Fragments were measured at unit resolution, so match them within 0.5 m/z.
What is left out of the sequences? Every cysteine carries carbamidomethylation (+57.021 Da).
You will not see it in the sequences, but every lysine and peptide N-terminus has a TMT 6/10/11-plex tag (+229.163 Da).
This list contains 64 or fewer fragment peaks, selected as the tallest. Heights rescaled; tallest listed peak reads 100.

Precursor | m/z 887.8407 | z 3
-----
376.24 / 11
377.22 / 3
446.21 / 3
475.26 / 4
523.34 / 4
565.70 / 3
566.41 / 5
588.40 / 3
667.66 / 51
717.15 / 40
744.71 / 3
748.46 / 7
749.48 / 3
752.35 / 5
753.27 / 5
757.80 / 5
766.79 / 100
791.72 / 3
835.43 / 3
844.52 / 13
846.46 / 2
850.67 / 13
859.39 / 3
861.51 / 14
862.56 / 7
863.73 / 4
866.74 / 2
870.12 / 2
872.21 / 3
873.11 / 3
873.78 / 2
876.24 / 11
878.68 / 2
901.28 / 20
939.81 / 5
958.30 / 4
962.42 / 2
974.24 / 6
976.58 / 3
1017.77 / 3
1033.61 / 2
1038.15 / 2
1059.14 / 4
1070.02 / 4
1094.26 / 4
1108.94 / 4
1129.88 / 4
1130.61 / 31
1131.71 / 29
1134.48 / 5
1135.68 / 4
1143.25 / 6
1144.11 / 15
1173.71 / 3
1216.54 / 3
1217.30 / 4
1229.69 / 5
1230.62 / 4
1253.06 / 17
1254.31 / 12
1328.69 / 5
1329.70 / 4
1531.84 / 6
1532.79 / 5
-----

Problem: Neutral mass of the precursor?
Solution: Neutral mass = 3 × (m/z − 1.00728) = 2660.500 Da.

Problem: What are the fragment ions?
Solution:
* 766.79 = b10^2+
* 667.66 = b8^2+
* 717.15 = b9^2+
* 1130.61 = y8
* 901.28 = y12^2+ or b13^2+
* 1144.11 = b17^2+
* 861.51 = y5
* 844.52 = y5-NH3
* 376.24 = y1
* 748.46 = y4
* 862.56 = y5 isotope
* 1531.84 = b10
* 1532.79 = b10 isotope
* 1328.69 = y10
* 1229.69 = y9
* 1329.70 = y10 isotope
* 1094.26 = b16^2+
* 475.26 = y2
* 1230.62 = y9 isotope
* 588.40 = y3
* 749.48 = y4 isotope
* 377.22 = y1 isotope
* 976.58 = y6
* 446.21 = b2
* 1033.61 = y7

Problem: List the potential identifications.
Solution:
  SETINSKDVVPGDICLVK [99%]

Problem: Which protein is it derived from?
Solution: Sodium/potassium exporting P-type ATPase 1 (ENA1, P13587), residues 138 to 155 (other genes whose proteins hold it: 2).

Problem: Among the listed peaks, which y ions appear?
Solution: y1, y2, y3, y4, y5, y6, y7, y8, y9 and y10.

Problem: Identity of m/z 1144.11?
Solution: The ion at m/z 1144.11 is b17^2+, corresponding to the first 17 residues (SETINSKDVVPGDICLV), charge 2+.

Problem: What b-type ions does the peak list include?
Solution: b2, b8, b9, b10, b16 and b17.